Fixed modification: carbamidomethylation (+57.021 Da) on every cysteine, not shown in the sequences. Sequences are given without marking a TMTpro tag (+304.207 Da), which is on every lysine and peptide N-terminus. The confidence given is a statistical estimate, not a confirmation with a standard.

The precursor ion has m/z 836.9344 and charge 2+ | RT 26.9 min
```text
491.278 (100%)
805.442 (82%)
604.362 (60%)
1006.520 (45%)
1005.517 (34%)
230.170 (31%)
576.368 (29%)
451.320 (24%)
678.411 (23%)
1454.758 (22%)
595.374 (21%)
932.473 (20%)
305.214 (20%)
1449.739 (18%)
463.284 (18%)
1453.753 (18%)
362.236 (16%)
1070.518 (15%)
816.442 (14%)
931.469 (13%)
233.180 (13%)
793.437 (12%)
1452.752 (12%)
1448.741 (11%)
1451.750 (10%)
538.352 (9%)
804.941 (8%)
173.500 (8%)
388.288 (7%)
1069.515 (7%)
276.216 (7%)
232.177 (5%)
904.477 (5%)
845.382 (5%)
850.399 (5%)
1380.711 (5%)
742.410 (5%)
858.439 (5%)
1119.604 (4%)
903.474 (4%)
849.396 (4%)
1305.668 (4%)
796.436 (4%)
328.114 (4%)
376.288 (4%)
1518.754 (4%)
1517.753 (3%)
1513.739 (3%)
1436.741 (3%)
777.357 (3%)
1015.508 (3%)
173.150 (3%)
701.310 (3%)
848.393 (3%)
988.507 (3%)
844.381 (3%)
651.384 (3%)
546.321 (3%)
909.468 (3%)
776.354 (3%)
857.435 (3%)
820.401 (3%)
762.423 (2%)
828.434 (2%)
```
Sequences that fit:
* GEIPDDM(+15.99)GSK (high, 90%)
Mods: oxidation on M7 | Bonds covered: 8 of 9 | Protein match: Disks large homolog 1 (Dlg1, Q62696) | Location: 668-677 | Taxon: Rattus norvegicus | Precursor neutral mass: 1671.854 Da | Stretches of unproven order: P4-D5
Peak assignments: 305.214 -> tag ion, 328.114 -> int PDD, 362.236 -> b1+, 451.320 -> y1+, 463.284 -> a2+, 491.278 -> b2+, 538.352 -> y2+, 576.368 -> a3+, 595.374 -> y3+, 604.362 -> b3+, 678.411 -> y4-CH4SO+, 742.410 -> y4+, 793.437 -> y5-CH4SO+, 804.941 -> p-CH4SO++, 816.442 -> b5+, 857.435 -> y5+, 903.474 -> a6+, 931.469 -> b6+, 1005.517 -> y7-CH4SO+, 1069.515 -> y7+

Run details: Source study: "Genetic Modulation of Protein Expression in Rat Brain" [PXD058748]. Material from Rattus norvegicus was analysed. Enzymatic digestion was performed using trypsin. Acquired on Orbitrap Fusion with HCD.